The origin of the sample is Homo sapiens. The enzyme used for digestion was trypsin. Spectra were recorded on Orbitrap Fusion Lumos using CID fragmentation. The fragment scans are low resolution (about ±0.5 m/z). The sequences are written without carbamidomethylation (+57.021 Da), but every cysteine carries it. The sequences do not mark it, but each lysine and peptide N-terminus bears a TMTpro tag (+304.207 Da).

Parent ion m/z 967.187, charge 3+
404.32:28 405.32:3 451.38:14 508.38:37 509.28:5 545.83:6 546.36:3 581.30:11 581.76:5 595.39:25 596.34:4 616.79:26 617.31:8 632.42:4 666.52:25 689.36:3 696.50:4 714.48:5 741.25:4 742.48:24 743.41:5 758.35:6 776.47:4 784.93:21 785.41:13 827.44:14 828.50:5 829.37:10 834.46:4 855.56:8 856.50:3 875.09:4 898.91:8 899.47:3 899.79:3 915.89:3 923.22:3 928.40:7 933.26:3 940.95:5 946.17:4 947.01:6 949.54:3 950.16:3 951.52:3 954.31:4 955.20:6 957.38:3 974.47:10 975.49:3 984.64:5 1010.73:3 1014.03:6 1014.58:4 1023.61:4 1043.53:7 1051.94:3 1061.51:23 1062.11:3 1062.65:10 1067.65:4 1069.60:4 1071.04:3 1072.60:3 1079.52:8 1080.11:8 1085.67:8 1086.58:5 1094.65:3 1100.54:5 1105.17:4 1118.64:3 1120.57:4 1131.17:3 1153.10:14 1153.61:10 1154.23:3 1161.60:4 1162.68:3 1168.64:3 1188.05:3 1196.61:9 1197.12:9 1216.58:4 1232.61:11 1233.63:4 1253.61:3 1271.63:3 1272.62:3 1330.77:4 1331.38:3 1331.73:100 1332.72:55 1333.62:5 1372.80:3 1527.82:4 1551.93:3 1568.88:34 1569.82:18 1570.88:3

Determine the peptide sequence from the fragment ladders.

The precursor's neutral mass is 2898.539 Da, given m/z 967.187 and charge 3+.

From a start of water plus a proton (19.018), the y ions read from the C-terminal end:
y1 451.38: +432.36 = K(+304.21)
y2 508.38: +57.00 = G
y3 595.39: +87.01 = S
y4 742.48: +147.09 = F
y5 855.56: +113.08 = L/I
y6 984.64: +129.08 = E
y7 1085.67: +101.03 = T
y8 1271.63: +185.96 = W
y9 1372.80: +101.17 = T
y11 1568.88: +196.08 = a gap that may be P + V (this step gives no order)
Last y -> MH+ (whole peptide): 1330.67 = residues left unassigned

b ladder from the N-terminus, baseline proton = 1.007:
b1 404.32: +403.31 = V with the terminal +304.21
b3 632.42: +228.10 = a gap that may be D + L/I, or E + V, or M + P, or N + N (this step gives no order)
b4 689.36: +56.94 = G
b5 776.47: +87.11 = S
b(n) 1161.60: +385.13 = residues left unassigned
b(n) 1232.61: +71.01 = A
b(n) 1331.73: +99.12 = V
b(n) 1527.82: +196.09 = a gap that may be P + V (this step gives no order)

So far the sequence reads V(228.10 Da)GS(385.13 Da)AV(196.09 Da)TWTELFSGK, with masses in place of the unread parts. Leu and Ile weigh the same, so both are written L.

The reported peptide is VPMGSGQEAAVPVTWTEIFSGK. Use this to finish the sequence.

PM weighs 228.093, for the gap of 228.10.
GQEA weighs 385.160, for the gap of 385.13.
PV weighs 196.121, for the gap of 196.09.
Calculated mass 2898.545 Da; observed 2898.539 Da.

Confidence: 99%
Assignments: [(404.32, "b1"), (405.32, "b1 13C"), (451.38, "y1"), (508.38, "y2"), (509.28, "y2 13C"), (581.30, "b9++"), (595.39, "y3"), (596.34, "y3 13C"), (632.42, "b3"), (666.52, "b11++"), (689.36, "b4"), (742.48, "y4"), (743.41, "y4 13C"), (776.47, "b5"), (784.93, "y11++"), (834.46, "y12++"), (855.56, "y5"), (856.50, "y5 13C"), (898.91, "b15-H2O++"), (984.64, "y6"), (1067.65, "y7-H2O"), (1072.60, "b8-H2O"), (1079.52, "b18++"), (1085.67, "y7"), (1086.58, "y7 13C"), (1153.10, "b19++"), (1161.60, "b9"), (1162.68, "b9 13C"), (1196.61, "b20++"), (1232.61, "b10"), (1233.63, "b10 13C"), (1271.63, "y8"), (1272.62, "y8 13C"), (1331.73, "b11"), (1332.72, "b11 13C"), (1372.80, "y9"), (1527.82, "b13"), (1568.88, "y11"), (1569.82, "y11 13C")]